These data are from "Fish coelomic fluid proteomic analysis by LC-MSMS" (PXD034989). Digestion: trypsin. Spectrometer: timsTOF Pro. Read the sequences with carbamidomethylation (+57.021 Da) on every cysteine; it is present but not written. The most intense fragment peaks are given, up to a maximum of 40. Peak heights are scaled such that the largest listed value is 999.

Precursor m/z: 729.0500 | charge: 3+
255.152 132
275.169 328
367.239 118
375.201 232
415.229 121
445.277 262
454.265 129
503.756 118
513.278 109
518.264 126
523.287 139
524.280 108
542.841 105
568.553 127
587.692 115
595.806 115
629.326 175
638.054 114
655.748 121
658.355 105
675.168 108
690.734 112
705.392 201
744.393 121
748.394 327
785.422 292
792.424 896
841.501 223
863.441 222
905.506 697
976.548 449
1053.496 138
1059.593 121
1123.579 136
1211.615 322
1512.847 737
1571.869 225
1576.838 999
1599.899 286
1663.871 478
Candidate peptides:
* NIFFSPVGISM[+15.9949]ALSM[+15.9949]LAVGAK	0.99
Chemical formula: C99H161N23O28S2
Precursor mass error: -1.9 ppm
Intensity explained: 55%
Bonds covered: 10 of 20
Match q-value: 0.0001
Order not shown by the fragments: N1-F3, P6-S10, M15-L16, A17-V18, G19-K21
Peak labels: y3 275.17, y5 445.28, y7 705.39, y8 792.42, y9 905.51, y10 976.55, y11 1123.58, y16 1576.84, y17 1663.87, b3 375.20, y16-CH4SO 1512.85, internal PVGIS 454.27